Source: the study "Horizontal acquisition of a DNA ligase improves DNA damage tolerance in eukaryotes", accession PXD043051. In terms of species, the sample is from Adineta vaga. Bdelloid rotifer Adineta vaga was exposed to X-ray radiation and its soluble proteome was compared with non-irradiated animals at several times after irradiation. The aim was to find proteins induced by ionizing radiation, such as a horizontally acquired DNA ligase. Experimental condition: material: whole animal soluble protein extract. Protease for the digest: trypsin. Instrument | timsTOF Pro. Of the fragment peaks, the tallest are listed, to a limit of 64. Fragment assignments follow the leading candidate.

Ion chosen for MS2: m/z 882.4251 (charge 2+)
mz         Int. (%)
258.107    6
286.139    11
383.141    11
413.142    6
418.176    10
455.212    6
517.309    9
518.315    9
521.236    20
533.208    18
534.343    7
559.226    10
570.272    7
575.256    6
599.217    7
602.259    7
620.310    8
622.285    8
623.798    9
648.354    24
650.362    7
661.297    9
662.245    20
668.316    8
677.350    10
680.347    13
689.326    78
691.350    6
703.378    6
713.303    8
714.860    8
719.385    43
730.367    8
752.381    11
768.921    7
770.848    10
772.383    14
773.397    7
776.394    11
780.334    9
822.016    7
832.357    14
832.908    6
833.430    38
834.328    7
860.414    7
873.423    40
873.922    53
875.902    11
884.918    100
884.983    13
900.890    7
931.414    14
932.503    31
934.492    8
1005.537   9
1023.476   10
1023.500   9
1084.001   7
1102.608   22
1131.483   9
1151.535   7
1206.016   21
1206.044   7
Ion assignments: {"517.309": "y4", "648.354": "y5", "719.385": "y6", "833.430": "y7", "932.503": "y8", "1102.608": "y10", "418.176": "b3", "533.208": "b4", "662.245": "b5", "832.357": "b7", "931.414": "b8", "873.423": "precursor-H2O(2+)", "873.922": "precursor-NH3(2+)"}
Proposed sequence: C[+57.0215]KEDEGLVNAMLTQR
Match probability: 99%
Error: +0.8 ppm | Explained intensity: 35% | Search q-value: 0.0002